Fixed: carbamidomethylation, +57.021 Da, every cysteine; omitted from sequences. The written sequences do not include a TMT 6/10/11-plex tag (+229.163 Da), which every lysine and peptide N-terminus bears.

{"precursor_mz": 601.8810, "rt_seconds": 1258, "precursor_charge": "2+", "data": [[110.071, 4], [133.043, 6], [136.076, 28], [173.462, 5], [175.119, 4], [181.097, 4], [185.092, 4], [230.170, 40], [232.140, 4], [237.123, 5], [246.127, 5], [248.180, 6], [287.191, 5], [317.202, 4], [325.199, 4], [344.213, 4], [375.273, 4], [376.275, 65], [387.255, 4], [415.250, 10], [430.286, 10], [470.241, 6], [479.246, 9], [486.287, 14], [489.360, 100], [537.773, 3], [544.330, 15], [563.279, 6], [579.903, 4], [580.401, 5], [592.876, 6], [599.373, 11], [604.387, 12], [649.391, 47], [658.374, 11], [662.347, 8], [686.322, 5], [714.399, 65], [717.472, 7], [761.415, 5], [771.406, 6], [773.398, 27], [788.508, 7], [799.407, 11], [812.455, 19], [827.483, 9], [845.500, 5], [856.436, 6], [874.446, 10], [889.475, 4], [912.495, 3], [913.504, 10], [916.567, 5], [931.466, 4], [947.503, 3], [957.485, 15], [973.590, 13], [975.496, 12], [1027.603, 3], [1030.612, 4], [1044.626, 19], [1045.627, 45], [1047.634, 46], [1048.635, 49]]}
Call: GGAALDLK
Conf.: 99%
Error: +3.2 ppm
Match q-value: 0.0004
Protein match: Dynein axonemal heavy chain 8 (DNAH8, Q96JB1)
Protein positions: 3786-3793
Peak identities:
230.170 intact tag
287.191 b1
344.213 b2
376.275 y1
387.255 a3
415.250 b3
486.287 b4
489.360 y2
592.876 precursor-H2O++
599.373 b5
604.387 y3
714.399 b6
717.472 y4
788.508 y5
827.483 b7
916.567 y7

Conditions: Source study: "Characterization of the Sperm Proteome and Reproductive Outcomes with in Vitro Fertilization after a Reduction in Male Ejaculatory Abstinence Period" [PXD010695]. Taxon: Homo sapiens. Sample conditions: material: sperm from semen; clinical group: normal. Protease: trypsin. Spectra from Orbitrap Fusion, fragmentation method HCD.